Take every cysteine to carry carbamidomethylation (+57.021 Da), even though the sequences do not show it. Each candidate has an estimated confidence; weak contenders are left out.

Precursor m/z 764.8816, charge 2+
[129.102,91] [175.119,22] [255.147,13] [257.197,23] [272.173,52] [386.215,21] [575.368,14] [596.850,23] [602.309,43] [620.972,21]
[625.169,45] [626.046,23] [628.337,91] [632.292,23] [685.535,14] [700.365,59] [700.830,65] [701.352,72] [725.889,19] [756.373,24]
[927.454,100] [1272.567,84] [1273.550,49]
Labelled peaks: 175.12 is y1+ +R | 272.17 is y2+ +P | 386.22 is y3+ +N | 628.34 is y5+ +IE | 927.45 is y8+ +PSD | 1272.57 is y11+ +GCQ | 700.83 is y12++ +K | 257.20 is b2+ +KK | 602.31 is b5+ +GCQ | 255.15 is y2-NH3+ | 756.37 is precursor-NH3++
Assignment: KKGCQPSDIENPR (0.99)
Modified residues: only the fixed ones; Monoisotopic mass: 1527.7464 Da; Explained intensity: 54%; Taxon: Mus musculus; Precursor neutral mass: 1527.749 Da

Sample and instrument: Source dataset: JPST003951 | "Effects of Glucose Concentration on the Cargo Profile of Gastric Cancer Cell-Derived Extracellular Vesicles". The sample was sourced from Mus musculus. The sample was digested using trypsin. For these measurements the instrument was Q Exactive.